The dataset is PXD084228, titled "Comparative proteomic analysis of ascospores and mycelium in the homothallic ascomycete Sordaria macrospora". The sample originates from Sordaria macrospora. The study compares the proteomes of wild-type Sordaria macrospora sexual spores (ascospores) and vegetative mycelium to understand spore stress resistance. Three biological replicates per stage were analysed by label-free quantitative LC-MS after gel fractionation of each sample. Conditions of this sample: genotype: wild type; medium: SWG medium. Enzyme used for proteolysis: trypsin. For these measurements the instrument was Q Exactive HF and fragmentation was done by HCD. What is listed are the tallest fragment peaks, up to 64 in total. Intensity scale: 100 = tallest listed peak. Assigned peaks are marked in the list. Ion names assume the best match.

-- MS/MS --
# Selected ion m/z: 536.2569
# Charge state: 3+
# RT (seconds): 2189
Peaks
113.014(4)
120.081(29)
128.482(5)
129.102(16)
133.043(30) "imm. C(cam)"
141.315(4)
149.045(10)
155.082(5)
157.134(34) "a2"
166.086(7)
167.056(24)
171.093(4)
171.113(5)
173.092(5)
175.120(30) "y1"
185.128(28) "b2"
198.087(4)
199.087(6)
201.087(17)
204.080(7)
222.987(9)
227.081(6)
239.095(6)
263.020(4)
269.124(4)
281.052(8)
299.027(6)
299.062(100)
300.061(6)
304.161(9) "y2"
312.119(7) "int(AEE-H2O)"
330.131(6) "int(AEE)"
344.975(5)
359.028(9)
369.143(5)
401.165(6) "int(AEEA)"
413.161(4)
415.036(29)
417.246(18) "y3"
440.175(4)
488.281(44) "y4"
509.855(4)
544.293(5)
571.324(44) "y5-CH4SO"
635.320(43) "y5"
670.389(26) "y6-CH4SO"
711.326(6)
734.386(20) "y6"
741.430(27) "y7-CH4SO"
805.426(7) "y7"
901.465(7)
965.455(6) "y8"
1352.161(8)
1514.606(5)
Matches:
- IAEEAGAC[Carbamidomethyl]AVM[Oxidation]ALER, probability 0.99
Formula: C65H111N19O24S2; Calculated mass: 1605.7491 Da; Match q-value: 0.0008; Protein's organism: Sordaria macrospora